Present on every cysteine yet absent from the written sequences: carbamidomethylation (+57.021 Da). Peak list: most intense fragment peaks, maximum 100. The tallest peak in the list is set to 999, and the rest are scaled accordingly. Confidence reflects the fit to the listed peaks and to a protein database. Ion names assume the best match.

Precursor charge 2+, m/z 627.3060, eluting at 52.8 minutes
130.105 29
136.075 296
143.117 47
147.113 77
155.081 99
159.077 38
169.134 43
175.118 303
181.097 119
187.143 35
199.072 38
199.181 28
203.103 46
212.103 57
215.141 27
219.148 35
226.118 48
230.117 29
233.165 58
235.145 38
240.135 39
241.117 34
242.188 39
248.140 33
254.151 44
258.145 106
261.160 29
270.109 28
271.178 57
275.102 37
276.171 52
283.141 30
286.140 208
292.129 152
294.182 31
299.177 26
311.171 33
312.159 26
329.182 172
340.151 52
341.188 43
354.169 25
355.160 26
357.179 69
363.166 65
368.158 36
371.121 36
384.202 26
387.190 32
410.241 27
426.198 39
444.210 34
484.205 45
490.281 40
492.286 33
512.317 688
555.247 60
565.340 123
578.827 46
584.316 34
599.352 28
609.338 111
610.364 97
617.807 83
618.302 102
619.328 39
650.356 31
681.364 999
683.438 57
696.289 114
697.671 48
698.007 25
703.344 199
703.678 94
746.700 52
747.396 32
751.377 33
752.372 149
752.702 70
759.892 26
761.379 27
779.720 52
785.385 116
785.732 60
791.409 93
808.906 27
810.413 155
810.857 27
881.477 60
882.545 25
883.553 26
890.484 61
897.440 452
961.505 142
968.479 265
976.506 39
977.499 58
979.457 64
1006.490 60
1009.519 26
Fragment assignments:
175.118,y1 +R
584.316,y6
681.364,y7 +P
341.188,y7^2
810.413,y8 +E
897.440,y9 +S
968.479,y10 +A
286.140,b3 +N(deam)GL
357.179,b4 +A
444.210,b5 +S
340.151,b4-NH3
426.198,b5-H2O
555.247,b6-H2O
258.145,a3
329.182,a4
618.302,p-H2O^2
Call: N(deam)GLASEPGPTGPR
How sure: 0.98
Other contenders: none
Modified residues: deamidation on N1 | Elemental formula: C52H84N16O20 | Calculated monoisotopic mass: 1252.6048 Da | Mass error: -5.8 ppm | Share of listed intensity explained: 37% | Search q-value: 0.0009 | From protein: Sphingosine-1-phosphate phosphatase 1 (Sgpp1, A0A8C2LER7) | Location: 82-94 | Organism: Cricetulus griseus | Observed mass: 1252.597 Da | Stretches of unproven order: N1-L3, G8-P12

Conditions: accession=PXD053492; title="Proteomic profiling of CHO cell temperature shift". Sample source (organism): Cricetulus griseus. The sample: strain: CHO-K1 (monoclonal antibody producing); material: cells; medium: SFM-II; treatment: temperature shift to 31 °C. enzyme=trypsin. Instrument used: Orbitrap Eclipse. Fragmentation used: HCD.